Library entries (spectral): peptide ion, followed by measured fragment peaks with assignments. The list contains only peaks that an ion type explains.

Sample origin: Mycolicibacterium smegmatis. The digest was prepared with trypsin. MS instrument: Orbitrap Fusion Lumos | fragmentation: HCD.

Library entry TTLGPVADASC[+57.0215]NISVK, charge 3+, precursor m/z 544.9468
147.112 | 0.34 y1
159.076 | 0.19 AS internal
175.107 | 0.20 a2
185.091 | 0.19 b2-H2O
187.071 | 0.32 AD internal
203.101 | 0.46 b2
254.149 | 0.15 GPV internal
333.212 | 0.53 y3
355.196 | 0.21 b4-H2O
373.206 | 0.21 b4
383.190 | 0.24 PVAD internal
551.318 | 0.37 b6-H2O
560.337 | 0.40 y5
569.327 | 0.25 b6
630.817 | 0.18 y12^2
720.368 | 0.80 y6
755.387 | 0.36 b8
807.396 | 1.00 y7
860.420 | 0.20 y8-H2O
878.433 | 0.31 y8
993.458 | 0.21 y9
1064.495 | 0.21 y10
Estimated probability: 99%